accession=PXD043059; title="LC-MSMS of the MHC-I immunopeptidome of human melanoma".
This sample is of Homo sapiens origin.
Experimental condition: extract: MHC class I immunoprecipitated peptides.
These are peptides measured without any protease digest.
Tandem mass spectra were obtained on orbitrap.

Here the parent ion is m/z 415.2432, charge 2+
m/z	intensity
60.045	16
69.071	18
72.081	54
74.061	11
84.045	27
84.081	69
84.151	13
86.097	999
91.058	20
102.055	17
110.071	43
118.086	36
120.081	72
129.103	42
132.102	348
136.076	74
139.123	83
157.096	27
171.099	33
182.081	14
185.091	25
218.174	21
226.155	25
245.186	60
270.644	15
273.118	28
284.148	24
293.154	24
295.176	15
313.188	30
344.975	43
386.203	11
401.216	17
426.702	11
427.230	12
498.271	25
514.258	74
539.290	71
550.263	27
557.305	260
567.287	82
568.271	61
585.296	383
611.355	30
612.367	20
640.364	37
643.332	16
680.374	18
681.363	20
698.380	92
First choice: SPKNSAIL
Assignment confidence: 0.99
Chemical formula: C36H64N10O12
Calculated monoisotopic mass: 828.4705 Da
Mass error: +1.6 ppm
Cleavages seen: 6 of 7
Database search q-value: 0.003
Protein: Centromere protein F (CENPF, P49454)
Species: Homo sapiens
Fragment annotation:
* 60.05 = a1
* 84.08 = imm(K-17)
* 86.10 = imm(L/I)
* 132.10 = y1
* 157.10 = a2
* 185.09 = b2
* 226.16 = internal-PK
* 245.19 = y2
* 273.12 = internal-NSA
* 284.15 = b6-18^2
* 293.15 = b6^2
* 295.18 = b3-18
* 313.19 = b3
* 386.20 = internal-NSAI
* 401.22 = internal-KNSA
* 427.23 = b4
* 514.26 = b5
* 557.31 = a6
* 567.29 = b6-18
* 568.27 = b6-17
* 585.30 = b6
* 611.36 = internal-PKNSAI
* 680.37 = b7-18
* 681.36 = b7-17
* 698.38 = b7